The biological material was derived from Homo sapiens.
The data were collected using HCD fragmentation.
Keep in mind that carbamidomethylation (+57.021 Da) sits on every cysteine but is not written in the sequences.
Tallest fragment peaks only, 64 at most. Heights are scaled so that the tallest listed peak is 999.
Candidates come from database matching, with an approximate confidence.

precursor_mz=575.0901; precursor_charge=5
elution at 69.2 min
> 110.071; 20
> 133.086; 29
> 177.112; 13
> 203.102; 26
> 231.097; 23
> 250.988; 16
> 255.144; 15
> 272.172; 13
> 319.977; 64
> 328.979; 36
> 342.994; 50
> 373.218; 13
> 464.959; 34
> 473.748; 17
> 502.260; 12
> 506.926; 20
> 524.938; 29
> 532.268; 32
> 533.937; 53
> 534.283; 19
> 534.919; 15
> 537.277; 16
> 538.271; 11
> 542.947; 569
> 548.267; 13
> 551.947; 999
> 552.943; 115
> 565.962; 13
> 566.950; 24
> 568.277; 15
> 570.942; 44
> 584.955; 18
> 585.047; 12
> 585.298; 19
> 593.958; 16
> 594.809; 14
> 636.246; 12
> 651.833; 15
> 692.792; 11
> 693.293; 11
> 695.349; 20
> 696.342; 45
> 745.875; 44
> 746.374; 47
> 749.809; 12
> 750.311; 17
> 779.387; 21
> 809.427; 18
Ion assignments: [(272.172, "y2"), (373.218, "y3"), (502.260, "y4"), (696.342, "y6"), (809.427, "y7"), (473.748, "y8^2"), (538.271, "y9^2"), (594.809, "y10^2"), (651.833, "y11^2"), (695.349, "y12^2"), (745.875, "y13^2"), (537.277, "b5"), (255.144, "y2-NH3"), (779.387, "b7-H2O"), (110.071, "imm H"), (746.374, "y13^2 iso1")]
Top hit: TQHGIPYTRPTETSNLEHLGHETPR, 0.90
PTMs: none
Molecular formula: C123H191N39O41
Calculated mass: 2870.4060 Da
Error: +2.8 ppm
Source protein: N-acetylglucosamine-1-phosphotransferase subunit gamma (GNPTG, Q9UJJ9)
Protein's organism: Homo sapiens
Precursor neutral mass: 2870.414 Da
Order not shown by the fragments: T1-I5, P6-E12, G20-H21, P24-R25